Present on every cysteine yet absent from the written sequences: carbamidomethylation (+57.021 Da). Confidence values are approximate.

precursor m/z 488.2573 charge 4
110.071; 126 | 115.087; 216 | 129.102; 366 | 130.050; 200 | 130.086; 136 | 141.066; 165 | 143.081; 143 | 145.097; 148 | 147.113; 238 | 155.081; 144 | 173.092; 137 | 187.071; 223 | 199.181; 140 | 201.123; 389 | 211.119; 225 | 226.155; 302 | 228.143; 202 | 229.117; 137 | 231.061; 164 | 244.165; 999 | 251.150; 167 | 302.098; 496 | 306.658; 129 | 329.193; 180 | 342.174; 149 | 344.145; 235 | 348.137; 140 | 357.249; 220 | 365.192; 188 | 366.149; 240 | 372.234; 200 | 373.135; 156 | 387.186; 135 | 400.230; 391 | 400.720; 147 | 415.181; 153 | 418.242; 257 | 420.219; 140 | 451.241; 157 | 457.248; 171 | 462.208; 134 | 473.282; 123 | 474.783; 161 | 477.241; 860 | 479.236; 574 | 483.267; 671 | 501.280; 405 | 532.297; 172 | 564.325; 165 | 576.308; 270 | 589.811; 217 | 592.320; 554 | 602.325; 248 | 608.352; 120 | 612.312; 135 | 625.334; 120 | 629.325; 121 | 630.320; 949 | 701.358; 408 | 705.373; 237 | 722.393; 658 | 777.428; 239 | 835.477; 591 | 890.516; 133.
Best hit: (ac)-GKTATEAADDIINNHLPK (90%)
Chemical formula: C83H136N24O30
Organism: Homo sapiens
Stretches of unproven order: G1-A7, N14-H15
Interpreted peaks: Imm-H 110.07 | y1-H2O 129.10 | y1-NH3 130.09 | y1 147.11 | y2-H2O 226.16 | y2 244.17 | internal-ADD 302.10 | b7-H2O 2+ 342.17 | internal-DDI 344.15 | y3 357.25 | internal-NHL 365.19 | internal-NNH 366.15 | internal-AADD 373.14 | internal-ADDI 415.18 | y7 2+ 418.24 | y8 2+ 474.78 | internal-INNH 479.24 | y9 2+ 532.30 | y10 2+ 589.81 | y5 608.35 | y11 2+ 625.33 | y6-NH3 705.37 | y6 722.39 | y7 835.48

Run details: The biological source of the sample is Homo sapiens. Digestion of the proteins employed trypsin. Fragment ions were generated by HCD.